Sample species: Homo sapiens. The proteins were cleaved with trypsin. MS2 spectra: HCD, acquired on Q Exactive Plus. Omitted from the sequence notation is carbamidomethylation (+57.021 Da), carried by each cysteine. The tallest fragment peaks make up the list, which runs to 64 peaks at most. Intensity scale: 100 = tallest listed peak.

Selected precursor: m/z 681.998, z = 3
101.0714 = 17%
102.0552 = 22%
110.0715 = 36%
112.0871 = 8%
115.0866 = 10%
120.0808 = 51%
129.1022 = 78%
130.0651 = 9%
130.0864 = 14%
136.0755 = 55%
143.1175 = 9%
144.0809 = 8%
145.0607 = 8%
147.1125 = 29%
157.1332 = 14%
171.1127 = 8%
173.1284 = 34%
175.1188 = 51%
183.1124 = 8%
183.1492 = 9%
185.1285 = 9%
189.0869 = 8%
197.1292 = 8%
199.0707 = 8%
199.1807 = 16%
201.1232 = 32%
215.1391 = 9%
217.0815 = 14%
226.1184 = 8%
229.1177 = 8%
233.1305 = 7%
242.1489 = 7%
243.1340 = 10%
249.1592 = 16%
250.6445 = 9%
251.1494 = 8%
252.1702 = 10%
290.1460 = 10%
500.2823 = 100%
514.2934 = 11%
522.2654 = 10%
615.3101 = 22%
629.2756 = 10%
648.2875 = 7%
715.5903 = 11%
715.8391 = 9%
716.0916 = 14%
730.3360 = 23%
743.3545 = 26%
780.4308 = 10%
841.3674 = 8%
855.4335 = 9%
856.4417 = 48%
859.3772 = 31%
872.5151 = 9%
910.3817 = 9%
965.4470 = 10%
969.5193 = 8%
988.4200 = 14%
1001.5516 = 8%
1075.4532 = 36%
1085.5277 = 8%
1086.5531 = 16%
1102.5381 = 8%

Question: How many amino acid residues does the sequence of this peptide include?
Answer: Number of residues: 18.

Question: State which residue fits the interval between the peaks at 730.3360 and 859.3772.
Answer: A residue mass of 129.0426, that of glutamate (E), matches the observed gap of 129.0412.

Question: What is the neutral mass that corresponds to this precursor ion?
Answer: 2042.972 Da, the result of (m/z minus 1.00728) times 3.

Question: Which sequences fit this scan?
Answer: VKAEDEALLSEEDDPIDR
Posterior probability: 99%

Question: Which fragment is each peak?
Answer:
102.0552	imm(E)
112.0871	imm(R-17)
175.1188	y1
250.6445	y4^2
290.1460	y2
500.2823	y4
615.3101	y5
730.3360	y6
743.3545	b7
841.3674	y7-18
856.4417	b8
859.3772	y7
969.5193	b9
988.4200	y8
1075.4532	y9

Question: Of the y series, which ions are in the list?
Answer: y1, y2, y4, y5, y6, y7, y8 and y9.

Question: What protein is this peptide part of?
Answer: Neurogenic locus notch homolog protein 2 (NOTCH2, Q04721), residues 1769 to 1786.

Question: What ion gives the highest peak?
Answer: The signal at m/z 500.2823 corresponds to y4, namely the last 4 residues (PIDR), charge 1+.

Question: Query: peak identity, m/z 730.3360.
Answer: m/z 730.3360 is y6: the last 6 residues (DDPIDR), charge 1+.